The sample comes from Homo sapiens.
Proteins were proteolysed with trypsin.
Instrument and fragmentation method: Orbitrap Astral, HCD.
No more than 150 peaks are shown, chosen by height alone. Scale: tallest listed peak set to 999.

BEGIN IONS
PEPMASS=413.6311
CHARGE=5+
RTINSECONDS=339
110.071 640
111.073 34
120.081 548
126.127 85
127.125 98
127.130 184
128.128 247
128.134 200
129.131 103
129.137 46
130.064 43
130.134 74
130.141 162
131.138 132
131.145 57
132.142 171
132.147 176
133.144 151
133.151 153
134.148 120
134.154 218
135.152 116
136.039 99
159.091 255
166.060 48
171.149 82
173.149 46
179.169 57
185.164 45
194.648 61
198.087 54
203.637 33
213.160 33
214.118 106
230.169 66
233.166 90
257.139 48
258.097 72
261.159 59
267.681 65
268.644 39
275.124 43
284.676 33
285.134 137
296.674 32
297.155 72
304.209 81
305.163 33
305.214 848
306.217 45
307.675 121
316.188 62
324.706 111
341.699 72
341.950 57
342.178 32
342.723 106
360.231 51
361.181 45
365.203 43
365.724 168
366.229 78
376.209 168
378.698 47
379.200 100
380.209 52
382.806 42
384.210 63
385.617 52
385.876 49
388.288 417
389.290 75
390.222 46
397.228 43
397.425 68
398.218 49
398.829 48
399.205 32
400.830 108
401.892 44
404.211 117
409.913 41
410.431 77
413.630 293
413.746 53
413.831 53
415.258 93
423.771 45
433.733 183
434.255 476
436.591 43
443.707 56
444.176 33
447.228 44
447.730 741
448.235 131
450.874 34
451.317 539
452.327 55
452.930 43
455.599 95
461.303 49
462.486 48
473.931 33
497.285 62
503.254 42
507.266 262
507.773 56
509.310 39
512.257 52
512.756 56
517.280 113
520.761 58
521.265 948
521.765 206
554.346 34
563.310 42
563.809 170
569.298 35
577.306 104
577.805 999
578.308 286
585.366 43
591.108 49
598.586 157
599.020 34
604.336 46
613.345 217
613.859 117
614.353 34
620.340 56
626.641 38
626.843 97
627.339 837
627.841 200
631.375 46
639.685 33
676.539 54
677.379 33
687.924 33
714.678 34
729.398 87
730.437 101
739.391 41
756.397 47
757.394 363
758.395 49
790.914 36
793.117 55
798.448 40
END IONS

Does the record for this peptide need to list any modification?
Yep: a TMTpro tag on the N-terminus, oxidation on M10 and a TMTpro tag on K11.

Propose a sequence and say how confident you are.
1. [TMTpro]-EWHHFLVVNM[Oxidation]K[TMTpro] 95%

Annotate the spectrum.
Imm-H at 110.071; Imm-H isotope at 111.073; Imm-F at 120.081; reporter ion at 126.127; reporter ion at 127.125; reporter ion at 127.130; reporter ion at 128.128; reporter ion at 128.134; reporter ion at 129.131; reporter ion at 129.137; reporter ion at 130.134; reporter ion at 130.141; reporter ion at 131.138; reporter ion at 131.145; reporter ion at 132.142; reporter ion at 132.147; reporter ion at 133.144; reporter ion at 133.151; reporter ion at 134.148; reporter ion at 134.154; reporter ion at 135.152; Imm-W at 159.091; LV-CO internal at 185.164; LV internal at 213.160; VN internal at 214.118; FL-CO internal at 233.166; HF-CO internal at 257.139; FL internal at 261.159; HH internal at 275.124; HF internal at 285.134; whole tag at 305.214; whole tag isotope at 306.217; b3++ at 379.200; HFL internal at 398.218; p-CH4SO^5 at 400.830; p^5 at 413.630; p^5 isotope at 413.831; b1 at 434.255; y8+++ at 436.591; b4++ at 447.730; b4++ isotope at 448.235; y1 at 451.317; HFLV internal at 497.285; b5-H2O++ at 512.257; b5-H2O++ isotope at 512.756; b5++ at 521.265; b5++ isotope at 521.765; b6++ at 577.805; b6++ isotope at 578.308; b2 at 620.340; b7++ at 627.339; b7++ isotope at 627.841; a3 at 729.398; b3-H2O at 739.391; b3 at 757.394; b3 isotope at 758.395

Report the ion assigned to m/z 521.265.
m/z 521.265 represents b5++, namely the first 5 residues (EWHHF), charge 2+.